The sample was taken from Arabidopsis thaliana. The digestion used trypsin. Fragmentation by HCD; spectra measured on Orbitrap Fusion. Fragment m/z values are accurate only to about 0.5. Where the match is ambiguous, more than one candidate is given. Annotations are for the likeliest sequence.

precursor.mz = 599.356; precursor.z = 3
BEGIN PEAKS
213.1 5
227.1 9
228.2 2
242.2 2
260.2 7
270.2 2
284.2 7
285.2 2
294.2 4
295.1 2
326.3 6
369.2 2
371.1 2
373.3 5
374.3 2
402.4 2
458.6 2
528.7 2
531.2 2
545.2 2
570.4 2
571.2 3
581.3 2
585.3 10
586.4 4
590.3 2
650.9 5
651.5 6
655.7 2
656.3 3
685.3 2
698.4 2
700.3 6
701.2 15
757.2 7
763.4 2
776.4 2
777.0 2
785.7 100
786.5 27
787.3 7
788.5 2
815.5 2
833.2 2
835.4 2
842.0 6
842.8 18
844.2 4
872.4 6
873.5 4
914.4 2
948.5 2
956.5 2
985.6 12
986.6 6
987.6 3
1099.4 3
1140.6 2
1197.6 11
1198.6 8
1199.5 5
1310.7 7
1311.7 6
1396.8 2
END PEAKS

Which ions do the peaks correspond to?
ion	m/z
y2 +LK	260.2
y3 +L	373.3
y5 +PD	585.3
y6 +I	698.4
y8 +EE	956.5
y11 2+ +TSR	650.9
y12 2+ +V	700.3
y13 2+ +L	757.2
y14 2+ +G	785.7
y15 2+ +I	842.0
b2 +LI	227.1
b3 +G	284.2
y14-H2O 2+	776.4
a4	369.2
y5 M+1	586.4

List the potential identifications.
LIGLVTSREEIPDLLK
Assignment confidence: 0.99

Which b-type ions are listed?
b2 and b3.

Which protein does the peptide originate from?
Delta-1-pyrroline-5-carboxylate synthase A (P5CSA, P54887), residues 464 to 479; it is shared, with other genes numbering 6.

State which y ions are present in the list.
y2, y3, y5, y6, y8, y11, y12, y13, y14 and y15.

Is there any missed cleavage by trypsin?
Missed after R8; count 1.